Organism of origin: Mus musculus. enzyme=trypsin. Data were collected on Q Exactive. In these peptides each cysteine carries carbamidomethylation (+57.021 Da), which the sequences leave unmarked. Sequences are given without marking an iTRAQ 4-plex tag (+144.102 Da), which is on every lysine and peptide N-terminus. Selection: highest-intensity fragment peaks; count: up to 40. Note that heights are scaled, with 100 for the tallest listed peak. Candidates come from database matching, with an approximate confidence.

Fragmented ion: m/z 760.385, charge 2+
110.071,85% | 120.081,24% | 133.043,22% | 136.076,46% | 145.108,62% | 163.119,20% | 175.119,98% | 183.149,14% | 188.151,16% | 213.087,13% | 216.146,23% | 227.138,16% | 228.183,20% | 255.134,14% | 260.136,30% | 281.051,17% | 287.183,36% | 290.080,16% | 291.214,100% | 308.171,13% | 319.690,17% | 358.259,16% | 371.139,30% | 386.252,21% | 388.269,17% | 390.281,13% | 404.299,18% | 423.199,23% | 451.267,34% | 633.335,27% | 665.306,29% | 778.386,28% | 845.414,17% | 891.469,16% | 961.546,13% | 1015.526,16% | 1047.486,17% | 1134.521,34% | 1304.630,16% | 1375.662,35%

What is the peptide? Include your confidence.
{"AAVSNFGYDLYR": "almost certain, 99%"}

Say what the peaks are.
imm. F 120.081, imm. Y 136.076, whole tag 145.108, y1 175.119, a1 188.151, b1 216.146, b2 287.183, a3 358.259, b3 386.252, y3 451.267, y8 1047.486, y9 1134.521, y11 1304.630

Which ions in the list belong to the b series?
b1, b2 and b3.

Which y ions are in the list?
y1, y3, y8, y9 and y11.

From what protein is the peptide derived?
Pigment epithelium-derived factor (Serpinf1, P97298), residues 55 to 66; it is shared, with other genes numbering 1.